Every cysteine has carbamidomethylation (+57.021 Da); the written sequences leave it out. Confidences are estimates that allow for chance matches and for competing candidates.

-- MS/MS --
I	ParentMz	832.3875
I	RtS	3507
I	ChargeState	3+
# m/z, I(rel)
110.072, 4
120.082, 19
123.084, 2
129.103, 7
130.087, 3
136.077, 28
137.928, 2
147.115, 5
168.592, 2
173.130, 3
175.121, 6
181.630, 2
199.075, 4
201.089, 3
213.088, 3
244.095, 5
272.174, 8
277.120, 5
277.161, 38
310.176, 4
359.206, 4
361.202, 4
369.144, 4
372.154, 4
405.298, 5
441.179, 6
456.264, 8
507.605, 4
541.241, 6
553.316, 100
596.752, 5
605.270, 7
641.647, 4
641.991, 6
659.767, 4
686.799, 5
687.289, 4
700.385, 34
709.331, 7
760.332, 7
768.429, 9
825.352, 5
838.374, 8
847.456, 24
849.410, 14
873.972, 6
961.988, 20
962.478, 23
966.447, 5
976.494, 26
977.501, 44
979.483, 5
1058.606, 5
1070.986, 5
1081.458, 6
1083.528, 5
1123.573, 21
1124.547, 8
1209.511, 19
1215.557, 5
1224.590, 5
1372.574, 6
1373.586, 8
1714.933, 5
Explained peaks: 110.072 is imm H; 120.082 is imm F; 136.077 is imm Y; 175.121 is y1; 244.095 is int QD; 272.174 is y2; 277.120 is int FE; 277.161 is y5^2+; 359.206 is y3; 372.154 is int QDQ; 456.264 is y4; 541.241 is b10^2+; 553.316 is y5; 596.752 is b11-17^2+; 605.270 is b11^2+; 686.799 is b12^2+; 700.385 is y6; 709.331 is b7; 760.332 is b13^2+; 838.374 is b8; 847.456 is y7; 966.447 is b9; 976.494 is y8; 1081.458 is b10; 1123.573 is y9; 1209.511 is b11; 1372.574 is b12; 1373.586 is b12 iso1
Sequences that fit:
  SGLHGQEEQDQYFEFFPPSPR (very high, 99%)
PTMs: none
Chemical formula: C113H155N29O36
Theoretical neutral mass: 2494.1190 Da
Intensity explained: 63%
Species: Homo sapiens
Neutral mass: 2494.141 Da
Stretches of unproven order: S1-E7

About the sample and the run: Biological source: Homo sapiens. Fragmentation method: HCD.